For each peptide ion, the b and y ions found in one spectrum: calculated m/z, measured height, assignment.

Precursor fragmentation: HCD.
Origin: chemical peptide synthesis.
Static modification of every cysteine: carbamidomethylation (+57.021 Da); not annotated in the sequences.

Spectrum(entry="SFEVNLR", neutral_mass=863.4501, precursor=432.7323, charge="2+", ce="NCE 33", mz_array=[175.119,235.108,288.203,364.150,402.246,501.314,630.357,777.425], intensity_array=[19.37,15.25,6.90,3.01,15.23,42.53,100.00,4.10], ann=["y1","b2","y2","b3","y3","y4","y5","y6"])

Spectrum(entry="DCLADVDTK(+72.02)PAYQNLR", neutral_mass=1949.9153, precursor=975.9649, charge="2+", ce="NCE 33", mz_array=[175.119,288.203,402.246,861.458,1277.648], intensity_array=[100.00,18.01,17.72,93.46,28.66], ann=["y1","y2","y3","y7","y10"])

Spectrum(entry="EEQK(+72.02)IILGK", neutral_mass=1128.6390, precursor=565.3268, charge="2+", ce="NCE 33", mz_array=[147.113,204.134,259.092,317.218,372.255,387.151,430.302,436.284,543.386,587.267,700.351,743.503,871.561,926.519,1000.604], intensity_array=[83.59,100.00,7.32,84.18,1.32,2.52,59.47,4.81,44.70,9.12,5.00,33.94,17.32,0.56,1.75], ann=["y1","y2","b2","y3","y6(2+)","b3","y4","y7(2+)","y5","b4","b5","y6","y7","b7","y8"])

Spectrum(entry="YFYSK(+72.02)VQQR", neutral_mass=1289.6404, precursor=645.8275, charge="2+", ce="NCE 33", mz_array=[175.119,303.178,311.139,409.230,431.236,474.202,490.762,530.305,730.421,817.453,980.516,1127.584], intensity_array=[31.52,8.06,25.83,5.30,21.00,2.37,3.29,29.05,20.51,73.44,100.00,14.50], ann=["y1","y2","b2","y6(2+)","y3","b3","y7(2+)","y4","y5","y6","y7","y8"])

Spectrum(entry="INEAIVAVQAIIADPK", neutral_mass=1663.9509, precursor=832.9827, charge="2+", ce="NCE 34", mz_array=[147.113,228.134,244.166,357.177,359.193,428.214,428.250,430.230,513.303,541.298,543.314,640.366,656.398,711.404,727.435,855.493,954.562,1009.568,1025.599,1124.667,1237.751,1308.789,1437.831], intensity_array=[9.84,70.31,100.00,58.20,13.98,95.56,4.77,17.98,7.98,16.08,27.44,7.76,18.33,17.68,20.20,29.61,40.23,5.71,73.63,88.04,37.21,17.10,6.98], ann=["y1","b2","y2","b3","y3","b4","y8(2+)","y4","y10(2+)","b5","y5","b6","y6","b7","y7","y8","y9","b10","y10","y11","y12","y13","y14"])

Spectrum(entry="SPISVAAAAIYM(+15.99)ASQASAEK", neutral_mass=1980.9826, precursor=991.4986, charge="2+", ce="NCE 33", mz_array=[147.113,185.092,298.176,385.208,434.225,484.277,505.262,555.314,626.351,697.388,720.352,768.425,791.389,1101.488,1285.609,1356.646,1427.683,1498.721], intensity_array=[31.81,61.87,100.00,57.86,59.62,33.35,52.98,64.01,56.59,39.70,44.51,30.00,72.17,64.84,42.97,62.06,63.67,53.71], ann=["y1","b2","b3","b4","y4","b5","y5","b6","b7","b8","y7","b9","y8","y10","y12","y13","y14","y15"])

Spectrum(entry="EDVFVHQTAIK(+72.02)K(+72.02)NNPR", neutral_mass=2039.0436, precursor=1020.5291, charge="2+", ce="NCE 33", mz_array=[175.119,245.077,272.172,344.145,386.215,491.214,500.258,590.282,657.362,700.374,725.892,727.341,775.426,848.960,855.400,898.494,900.490,956.447,1013.574,1027.484,1084.611,1140.568,1185.659,1313.717,1340.684,1450.776,1549.844,1768.886], intensity_array=[7.54,23.88,22.64,59.62,5.42,30.25,12.45,10.89,2.01,24.18,53.96,20.32,4.08,8.06,14.39,7.78,40.75,2.91,27.78,8.41,49.80,4.86,97.41,90.04,5.26,100.00,13.99,3.00], ann=["y1","b2","y2","b3","y3","b4","y4","b5","y10(2+)","y5","y11(2+)","b6","y12(2+)","y13(2+)","b7","y14(2+)","y6","b8","y7","b9","y8","b10","y9","y10","b11","y11","y12","b14"])

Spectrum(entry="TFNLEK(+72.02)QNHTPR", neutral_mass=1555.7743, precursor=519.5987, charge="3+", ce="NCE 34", mz_array=[175.119,249.123,255.643,272.172,363.166,373.219,376.694,476.752,510.278,524.259,541.273,597.815,624.321,654.836,728.371,752.380,952.496,1081.538,1184.569,1194.623], intensity_array=[22.44,50.59,4.03,93.16,14.15,56.30,2.58,54.25,31.64,8.84,57.28,63.87,49.46,100.00,17.22,62.70,57.57,59.86,2.61,2.66], ann=["y1","b2","y4(2+)","y2","b3","y3","y6(2+)","y7(2+)","y4","b8(2+)","y8(2+)","y9(2+)","y5","y10(2+)","y11(2+)","y6","y7","y8","b9","y9"])

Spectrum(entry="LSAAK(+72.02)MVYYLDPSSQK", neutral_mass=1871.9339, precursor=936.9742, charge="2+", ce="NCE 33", mz_array=[147.113,201.123,272.160,275.171,343.198,362.203,449.235,543.314,546.288,661.315,674.354,773.423,774.399,936.486,937.463,1100.526,1199.594,1330.635,1530.751,1601.788,1672.825], intensity_array=[3.94,13.16,14.87,1.97,17.04,7.29,3.32,6.77,100.00,15.53,4.54,1.72,11.22,4.57,24.57,37.62,23.12,20.96,5.94,2.41,1.26], ann=["y1","b2","b3","y2","b4","y3","y4","b5","y5","y6","b6","b7","y7","b8","y8","y9","y10","y11","y12","y13","y14"])

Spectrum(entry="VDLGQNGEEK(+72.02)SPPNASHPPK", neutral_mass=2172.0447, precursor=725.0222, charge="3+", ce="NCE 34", mz_array=[147.113,171.113,215.103,244.166,341.218,424.225,472.751,513.267,516.267,636.346,847.442,942.416,944.495,1031.527,1231.643,1360.686], intensity_array=[33.52,5.50,21.70,27.91,100.00,7.63,51.42,6.56,6.63,6.14,42.77,7.28,73.19,27.47,11.27,6.26], ann=["y1","y3(2+)","b2","y2","y3","y8(2+)","y9(2+)","b5","y10(2+)","y6","y8","b9","y9","y10","y11","y12"])